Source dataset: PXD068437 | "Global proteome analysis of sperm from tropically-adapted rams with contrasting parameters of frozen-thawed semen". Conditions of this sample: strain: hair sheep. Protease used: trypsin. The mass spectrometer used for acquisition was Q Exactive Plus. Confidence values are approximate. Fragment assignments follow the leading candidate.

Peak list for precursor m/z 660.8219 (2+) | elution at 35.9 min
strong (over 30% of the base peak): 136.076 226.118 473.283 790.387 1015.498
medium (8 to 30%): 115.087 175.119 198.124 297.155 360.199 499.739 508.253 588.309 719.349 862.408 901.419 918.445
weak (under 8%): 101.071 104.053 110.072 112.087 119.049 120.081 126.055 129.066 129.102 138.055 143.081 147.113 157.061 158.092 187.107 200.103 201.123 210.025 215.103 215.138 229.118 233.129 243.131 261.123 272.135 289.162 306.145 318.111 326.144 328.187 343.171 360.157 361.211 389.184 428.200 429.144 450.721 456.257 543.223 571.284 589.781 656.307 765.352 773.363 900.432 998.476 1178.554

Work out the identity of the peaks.
101.071: imm. Q
104.053: imm. M
112.087: imm. R-NH3
115.087: a2
136.076: imm. Y
143.081: b2
158.092: y1-NH3
175.119: y1
198.124: int. PQ-CO
200.103: int. QA
201.123: int. DI-CO
226.118: int. PQ
229.118: int. DI
233.129: int. YP-CO
261.123: int. YP
272.135: y2-NH3
289.162: y2
297.155: int. PQA
306.145: b3
318.111: int. AMD
343.171: y3-NH3
360.157: int. MDI
360.199: y3
389.184: int. YPQ
450.721: y8-H2O++
456.257: y4-NH3
473.283: y4
499.739: y9-NH3++
508.253: y9++
543.223: int. PQAMD
571.284: y5-NH3
588.309: y5
589.781: y10++
656.307: int. PQAMDI
719.349: y6
773.363: y7-NH3
790.387: y7
900.432: y8-H2O
901.419: y8-NH3
918.445: y8
998.476: y9-NH3
1015.498: y9
1178.554: y10

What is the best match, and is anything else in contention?
AAYPQAMDIANR
Confidence: firm

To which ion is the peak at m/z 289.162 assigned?
The ion observed at m/z 289.162 is y2. It represents the last 2 residues (NR), charge 1+.

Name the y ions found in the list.
y1, y2, y3, y4, y5, y6, y7, y8, y9 and y10.